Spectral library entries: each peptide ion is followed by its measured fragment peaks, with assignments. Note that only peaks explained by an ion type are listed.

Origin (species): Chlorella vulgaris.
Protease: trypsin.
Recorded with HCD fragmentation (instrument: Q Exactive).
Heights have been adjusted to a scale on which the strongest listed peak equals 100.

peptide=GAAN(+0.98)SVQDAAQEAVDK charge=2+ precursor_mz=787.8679
1074.506:100 y10
946.446:86 y9
129.066:70 b2
1057.481:64 y10-NH3
262.139:55 y2
831.420:52 y8
101.071:51 a2
432.244:51 y4
200.103:50 b3
760.382:49 y7
315.129:47 b4
1173.570:33 y11
402.161:33 b5
561.288:33 y5
361.208:28 y3
689.346:27 y6
147.112:27 y1
274.103:25 int(AN(+0.98)S)
1260.606:25 y12
483.220:21 b6-H2O
501.232:20 b6
187.071:20 int(AN(+0.98))
258.108:20 int(QE)
384.150:20 b5-H2O
256.091:20 int(AN(+0.98)S-H2O)
129.102:19 y1-H2O
159.113:19 int(SV-CO)
329.145:17 int(AQE)
203.066:16 int(N(+0.98)S)
1056.495:14 y10-H2O
244.129:14 y2-H2O
672.321:13 y6-NH3
228.134:13 int(VQ)
1375.630:13 y13
187.107:13 int(SV)
244.093:12 int(QD)
473.232:12 a6
400.182:11 int(AAQE)
430.191:11 int(N(+0.98)SVQ)
143.081:10 int(AA)
528.750:10 y10-H2O²⁺
Estimated probability: 99%

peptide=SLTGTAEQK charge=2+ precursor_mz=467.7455
173.129:100 a2
734.368:34 y7
201.123:19 b2
633.320:14 y6
275.171:10 y2
258.144:10 y2-NH3
129.102:9 y1-H2O
257.161:7 y2-H2O
576.298:6 y5
147.113:6 y1
475.251:6 y4
386.205:5 y3-H2O
716.359:4 y7-H2O
404.215:4 y3
159.076:4 int(TG)
458.742:3 prec-H2O²⁺
358.682:3 y7-H2O²⁺
130.087:3 y1-NH3
242.113:3 int(TGT-H2O)
201.087:2 int(AE)
615.312:2 y6-H2O
141.066:2 int(TG-H2O)
102.055:2 imm(E)
131.081:2 int(TG-CO)
331.161:2 int(TGTA)
302.171:2 b3
359.157:2 int(GTAE)
258.109:2 int(EQ)
101.072:2 imm(Q)
260.125:2 int(TGT)
415.225:1 y8-H2O²⁺
Estimated probability: 99%